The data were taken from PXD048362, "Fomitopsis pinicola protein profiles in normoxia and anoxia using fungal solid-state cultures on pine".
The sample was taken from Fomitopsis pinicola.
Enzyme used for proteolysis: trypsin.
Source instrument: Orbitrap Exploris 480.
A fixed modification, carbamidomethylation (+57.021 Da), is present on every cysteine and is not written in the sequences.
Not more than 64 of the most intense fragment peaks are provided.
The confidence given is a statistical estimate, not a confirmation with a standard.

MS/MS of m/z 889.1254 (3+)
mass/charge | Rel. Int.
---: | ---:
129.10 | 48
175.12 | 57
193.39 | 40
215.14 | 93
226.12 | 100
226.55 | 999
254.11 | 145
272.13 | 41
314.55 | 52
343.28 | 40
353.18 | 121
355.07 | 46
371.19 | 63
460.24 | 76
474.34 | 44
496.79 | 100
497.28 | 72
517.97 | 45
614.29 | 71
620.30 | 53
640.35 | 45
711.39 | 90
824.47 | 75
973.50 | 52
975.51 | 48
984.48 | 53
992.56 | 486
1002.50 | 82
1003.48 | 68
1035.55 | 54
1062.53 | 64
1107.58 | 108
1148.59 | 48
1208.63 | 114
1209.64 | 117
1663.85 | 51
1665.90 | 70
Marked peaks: 175.12 = y1; 215.14 = internal IT; 226.12 = internal PQ; 254.11 = b3-H2O; 272.13 = b3; 353.18 = b4-H2O; 371.19 = b4; 496.79 = y9^2; 640.35 = y5; 711.39 = y6; 824.47 = y7; 984.48 = b10-H2O; 992.56 = y9; 1002.50 = b10; 1035.55 = y20^2; 1107.58 = y10; 1208.63 = y11; 1209.64 = y11 iso1; 1663.85 = y16
Rank 1: SPSVPQFTSAPSASITDPALAQLHSR
Probability: 90%
Modified residues: none; Calculated mass: 2664.3507 Da; Precursor error: +1.4 ppm; Bonds covered: 11 of 25; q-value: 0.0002; From protein: Eukaryotic translation initiation factor 3 subunit E (INT6, S8FJG6); Position in protein: 198-223; Observed mass: 2664.354 Da; Order not shown by the fragments: S1-S3, P5-Q6, F7-A10, P11-I15, P18-A19, Q22-S25